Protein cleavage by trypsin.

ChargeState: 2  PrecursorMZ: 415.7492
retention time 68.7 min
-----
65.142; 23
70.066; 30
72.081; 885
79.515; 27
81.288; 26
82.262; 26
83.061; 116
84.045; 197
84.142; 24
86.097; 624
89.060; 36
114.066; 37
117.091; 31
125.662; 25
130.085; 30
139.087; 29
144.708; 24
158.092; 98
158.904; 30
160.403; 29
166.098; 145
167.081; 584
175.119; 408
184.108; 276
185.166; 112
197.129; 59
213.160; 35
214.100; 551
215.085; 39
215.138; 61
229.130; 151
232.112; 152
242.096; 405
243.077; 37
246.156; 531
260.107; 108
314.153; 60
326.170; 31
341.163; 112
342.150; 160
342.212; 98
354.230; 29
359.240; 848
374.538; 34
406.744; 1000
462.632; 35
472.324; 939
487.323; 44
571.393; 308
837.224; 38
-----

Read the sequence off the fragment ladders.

The precursor, m/z 415.7492 with charge state 2+, has neutral mass 829.484 Da.

y ladder, starting at 19.018 for water plus a proton, read from the C-terminus:
y1 175.119: +156.101 = R
y2 246.156: +71.037 = A
y3 359.240: +113.084 = L/I
y4 472.324: +113.084 = L/I
y5 571.393: +99.069 = V
How far from the last y ion to MH+? 259.10 = a gap that may be C(+57.02) + V, or M + Q (this step gives no order)

Putting the steps together: [gap 259.10]VLLAR. This is not a full sequence. I and L are not distinguished.

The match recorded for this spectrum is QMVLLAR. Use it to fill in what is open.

Gap 259.10 -> QM (259.099)
Whole peptide: calculated 829.484 Da, measured 829.484.

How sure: near certain
Identified fragments: y1 = 175.12, y2 = 246.16, y3 = 359.24, y4 = 472.32, y5 = 571.39, b2 = 260.11, y1-NH3 = 158.09, y2-NH3 = 229.13, y3-NH3 = 342.21, b2-H2O = 242.10, b2-NH3 = 243.08, b3-H2O = 341.16, b3-NH3 = 342.15, a2 = 232.11, p-H2O++ = 406.74, VL-CO internal = 185.17, VL internal = 213.16, V immonium = 72.08, Q-NH3 immonium = 84.05, L/I immonium = 86.10